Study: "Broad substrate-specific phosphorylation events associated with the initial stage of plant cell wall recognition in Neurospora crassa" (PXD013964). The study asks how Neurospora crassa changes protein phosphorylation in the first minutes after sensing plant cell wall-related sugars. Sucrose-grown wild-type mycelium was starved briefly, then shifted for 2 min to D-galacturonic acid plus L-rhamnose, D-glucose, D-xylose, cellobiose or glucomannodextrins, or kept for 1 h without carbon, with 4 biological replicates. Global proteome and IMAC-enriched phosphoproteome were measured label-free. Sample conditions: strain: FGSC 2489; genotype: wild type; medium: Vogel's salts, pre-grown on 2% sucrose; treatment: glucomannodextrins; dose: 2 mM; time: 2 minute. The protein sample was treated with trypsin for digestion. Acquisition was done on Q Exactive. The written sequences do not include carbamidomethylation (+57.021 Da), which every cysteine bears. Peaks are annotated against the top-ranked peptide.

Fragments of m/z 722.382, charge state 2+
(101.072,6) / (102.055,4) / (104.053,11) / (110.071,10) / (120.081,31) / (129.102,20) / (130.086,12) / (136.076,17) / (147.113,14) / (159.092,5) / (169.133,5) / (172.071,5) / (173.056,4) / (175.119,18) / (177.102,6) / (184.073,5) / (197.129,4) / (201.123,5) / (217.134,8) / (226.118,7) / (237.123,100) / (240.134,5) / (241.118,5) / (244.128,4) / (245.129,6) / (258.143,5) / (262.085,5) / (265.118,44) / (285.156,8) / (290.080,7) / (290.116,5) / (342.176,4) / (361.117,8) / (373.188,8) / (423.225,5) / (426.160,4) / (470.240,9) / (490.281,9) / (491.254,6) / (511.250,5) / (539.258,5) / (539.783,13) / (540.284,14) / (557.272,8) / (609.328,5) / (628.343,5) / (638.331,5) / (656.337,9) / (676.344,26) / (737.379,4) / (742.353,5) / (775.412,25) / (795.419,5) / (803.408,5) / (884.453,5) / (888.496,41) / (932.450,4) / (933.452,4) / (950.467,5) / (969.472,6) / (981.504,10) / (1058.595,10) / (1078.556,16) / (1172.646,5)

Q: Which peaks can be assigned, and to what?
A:
| m/z | ion |
|---|---|
| 175.119 | y1 |
| 490.281 | y4 |
| 676.344 | y6 |
| 775.412 | y7 |
| 888.496 | y8 |
| 1058.595 | y10 |
| 1172.646 | y11 |
| 173.056 | b2 |
| 426.160 | b5-NH3 |
| 244.128 | a3 |
| 285.156 | internal NGI |
| 102.055 | Imm-E |
| 104.053 | Imm-M |

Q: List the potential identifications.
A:
* DGVNGILVGEAIMR (0.99)

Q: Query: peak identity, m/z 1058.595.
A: m/z 1058.595, ion y10, the last 10 residues (GILVGEAIMR), charge 1+.

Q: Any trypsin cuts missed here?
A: No.

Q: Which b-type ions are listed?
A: b2.

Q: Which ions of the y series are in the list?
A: y1, y4, y6, y7, y8, y10 and y11.